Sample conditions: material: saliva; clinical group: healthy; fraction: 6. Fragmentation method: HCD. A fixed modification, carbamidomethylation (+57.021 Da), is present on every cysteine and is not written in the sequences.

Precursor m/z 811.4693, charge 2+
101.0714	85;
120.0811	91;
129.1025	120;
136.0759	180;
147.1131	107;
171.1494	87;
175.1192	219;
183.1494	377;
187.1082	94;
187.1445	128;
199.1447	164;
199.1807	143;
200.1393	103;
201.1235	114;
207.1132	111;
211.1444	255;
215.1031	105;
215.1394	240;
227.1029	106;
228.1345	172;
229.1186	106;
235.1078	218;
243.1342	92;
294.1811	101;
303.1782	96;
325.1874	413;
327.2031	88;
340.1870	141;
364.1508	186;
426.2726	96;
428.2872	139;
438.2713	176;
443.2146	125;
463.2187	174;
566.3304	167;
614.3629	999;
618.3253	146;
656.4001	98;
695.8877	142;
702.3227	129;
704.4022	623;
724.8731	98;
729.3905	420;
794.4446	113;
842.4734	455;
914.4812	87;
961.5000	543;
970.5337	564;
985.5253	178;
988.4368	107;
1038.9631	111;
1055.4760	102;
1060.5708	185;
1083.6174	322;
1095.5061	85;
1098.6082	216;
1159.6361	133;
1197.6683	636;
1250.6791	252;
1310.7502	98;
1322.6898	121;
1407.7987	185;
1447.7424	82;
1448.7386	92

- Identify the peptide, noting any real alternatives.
  LTPLNLQIDPTIQR, secure

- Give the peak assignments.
  101.07 is imm Q, 175.12 is y1, 183.15 is internal-PL-CO, 187.14 is a2, 200.14 is internal-LN-CO, 201.12 is internal-ID-CO, 211.14 is internal-PL, 215.14 is b2, 228.13 is internal-LN, 229.12 is internal-ID, 294.18 is b3-H2O, 303.18 is y2, 325.19 is internal-PLN, 438.27 is internal-PLNL, 566.33 is internal-PLNLQ, 614.36 is y5, 695.89 is y12-NH3++, 704.40 is y12++, 729.39 is y6, 842.47 is y7, 970.53 is y8, 1083.62 is y9, 1197.67 is y10, 1310.75 is y11, 1407.80 is y12

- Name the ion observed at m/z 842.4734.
  What appears at m/z 842.4734 is y7, namely the last 7 residues (IDPTIQR), charge 1+.

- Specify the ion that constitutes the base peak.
  m/z 614.3629 corresponds to y5, i.e. the last 5 residues (PTIQR), charge 1+.